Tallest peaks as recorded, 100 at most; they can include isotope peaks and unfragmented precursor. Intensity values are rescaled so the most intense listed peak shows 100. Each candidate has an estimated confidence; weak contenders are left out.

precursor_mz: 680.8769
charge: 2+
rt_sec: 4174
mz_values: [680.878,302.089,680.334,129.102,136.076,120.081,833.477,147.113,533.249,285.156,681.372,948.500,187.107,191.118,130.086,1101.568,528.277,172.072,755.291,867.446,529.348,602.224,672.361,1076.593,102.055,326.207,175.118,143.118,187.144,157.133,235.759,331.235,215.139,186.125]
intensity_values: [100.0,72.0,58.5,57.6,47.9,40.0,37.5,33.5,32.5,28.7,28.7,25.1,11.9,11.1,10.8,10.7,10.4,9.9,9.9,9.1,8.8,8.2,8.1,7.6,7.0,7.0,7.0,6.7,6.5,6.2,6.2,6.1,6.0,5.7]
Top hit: NGLKDPIEYAIK (confidence 99%)
Mods: none; Chemical formula: C62H101N15O19; Precursor mass error: -0.4 ppm; Backbone bonds with an ion: 8 of 11; Protein's organism: Liquorilactobacillus hordei
Peak identities: y1+ = 147.11; y3+ = 331.24; y7+ = 833.48; y8+ = 948.50; y9+ = 1076.59; b2+ = 172.07; b3+ = 285.16; b5+ = 528.28; b8+ = 867.45; b10+ = 1101.57; y1-H2O+ = 129.10; y1-NH3+ = 130.09; p-NH3++ = 672.36; p++ = 680.88; Imm-E = 102.06; Imm-Y = 136.08

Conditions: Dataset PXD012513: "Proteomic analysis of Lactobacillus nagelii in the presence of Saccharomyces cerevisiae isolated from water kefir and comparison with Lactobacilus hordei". Sample details: organism: Liquorilactobacillus hordei; strain: TMW 1.1822; material: whole culture cells; treatment: none (single culture); time: 10 hour; medium: water kefir medium. Digestion protease: trypsin. The fragmentation method was HCD, and the measurements were made on Q Exactive HF.